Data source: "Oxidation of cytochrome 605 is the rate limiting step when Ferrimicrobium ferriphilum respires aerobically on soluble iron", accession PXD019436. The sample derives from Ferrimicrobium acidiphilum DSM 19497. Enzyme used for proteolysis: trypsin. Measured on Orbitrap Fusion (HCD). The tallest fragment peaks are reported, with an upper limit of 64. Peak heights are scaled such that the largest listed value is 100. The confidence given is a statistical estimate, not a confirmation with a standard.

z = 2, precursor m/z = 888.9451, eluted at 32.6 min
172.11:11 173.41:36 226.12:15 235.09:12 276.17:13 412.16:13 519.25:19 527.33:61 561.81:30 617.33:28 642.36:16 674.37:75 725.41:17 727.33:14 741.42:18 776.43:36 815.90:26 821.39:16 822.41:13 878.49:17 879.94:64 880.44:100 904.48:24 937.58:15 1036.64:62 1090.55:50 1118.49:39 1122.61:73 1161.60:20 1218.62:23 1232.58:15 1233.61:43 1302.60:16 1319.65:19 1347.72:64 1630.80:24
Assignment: QWDPQPFHVDPIAAR
Confidence: very likely, 90%
Mods: none
Chemical formula: C82H117N23O22
Precursor error: +0.7 ppm
Bond coverage: 5 of 14
Explained peaks: PQ internal (226.12), b3-H2O (412.16), y5 (527.33), y10++ (561.81), y11-NH3++ (617.33), y6 (642.36), y12++ (674.37), y8 (878.49), precursor-H2O++ (879.94), precursor-NH3++ (880.44), y10 (1122.61), y12 (1347.72)